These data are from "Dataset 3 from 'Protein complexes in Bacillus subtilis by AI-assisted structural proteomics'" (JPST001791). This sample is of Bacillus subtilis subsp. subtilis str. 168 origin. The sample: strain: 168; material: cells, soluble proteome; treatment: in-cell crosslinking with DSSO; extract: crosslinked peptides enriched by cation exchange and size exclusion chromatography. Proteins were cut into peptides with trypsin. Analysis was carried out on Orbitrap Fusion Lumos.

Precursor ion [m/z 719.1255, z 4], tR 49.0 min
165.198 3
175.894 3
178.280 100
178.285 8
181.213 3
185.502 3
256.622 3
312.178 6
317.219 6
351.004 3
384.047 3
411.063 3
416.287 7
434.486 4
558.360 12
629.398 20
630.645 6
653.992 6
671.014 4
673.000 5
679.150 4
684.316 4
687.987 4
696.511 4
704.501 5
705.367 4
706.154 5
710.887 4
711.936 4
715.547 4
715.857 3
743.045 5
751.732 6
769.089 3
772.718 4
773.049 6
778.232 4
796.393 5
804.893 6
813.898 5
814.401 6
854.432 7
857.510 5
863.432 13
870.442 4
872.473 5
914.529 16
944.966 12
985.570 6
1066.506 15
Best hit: ILQM(ox)HANSREEISTVYAGDIAAAVGLK, highly likely
PTMs: oxidation on M4 | Molecular formula: C124H205N35O41S | Protein match: Elongation factor G (fusA, P80868) | Organism: Bacillus subtilis | Measured neutral mass: 2872.473 Da | Order not shown by the fragments: I1-T14, G25-K27
Ion assignments: y3 = 317.219 | y4 = 416.287 | y6 = 558.360 | y7 = 629.398 | b17^3 = 653.992 | b18^3 = 673.000 | b21^3 = 772.718 | b21^3 iso1 = 773.049 | b22^3 = 796.393 | b14-H2O^2 = 804.893 | b14^2 = 813.898 | b14^2 iso1 = 814.401 | b15-H2O^2 = 854.432 | y9 = 857.510 | b15^2 = 863.432 | y10 = 914.529 | b16^2 = 944.966 | y11 = 985.570 | b19^2 = 1066.506